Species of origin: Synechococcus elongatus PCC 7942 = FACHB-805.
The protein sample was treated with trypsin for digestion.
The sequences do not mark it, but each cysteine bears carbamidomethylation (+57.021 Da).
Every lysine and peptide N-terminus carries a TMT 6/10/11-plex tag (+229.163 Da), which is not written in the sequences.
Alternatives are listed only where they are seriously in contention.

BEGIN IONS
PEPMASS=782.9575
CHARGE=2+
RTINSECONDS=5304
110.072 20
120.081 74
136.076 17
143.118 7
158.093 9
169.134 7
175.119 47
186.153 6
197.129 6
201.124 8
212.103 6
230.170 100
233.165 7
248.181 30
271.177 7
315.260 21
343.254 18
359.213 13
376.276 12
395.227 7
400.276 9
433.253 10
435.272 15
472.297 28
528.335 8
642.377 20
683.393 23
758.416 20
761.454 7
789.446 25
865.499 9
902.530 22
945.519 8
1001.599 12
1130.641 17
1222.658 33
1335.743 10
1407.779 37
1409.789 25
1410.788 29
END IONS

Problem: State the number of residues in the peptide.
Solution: Peptide length = 11 residues.

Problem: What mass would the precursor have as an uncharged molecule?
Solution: From (m/z − 1.00728) × 2 we get 1563.900 Da.

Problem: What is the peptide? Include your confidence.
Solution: IGQNFLVEFIR - firm, 99%

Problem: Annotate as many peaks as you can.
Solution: 120.08 F immonium, 158.09 y1-NH3, 175.12 y1, 230.17 cleaved tag, 271.18 y2-NH3, 315.26 a1, 343.25 b1, 400.28 b2, 435.27 y3, 528.34 b3, 642.38 b4, 761.45 a5, 789.45 b5, 902.53 b6, 1001.60 b7, 1130.64 b8, 1222.66 y10

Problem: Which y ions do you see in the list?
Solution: y1, y3 and y10.

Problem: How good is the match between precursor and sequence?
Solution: The calculated m/z comes out at 782.9561, for an error of +1.8 ppm.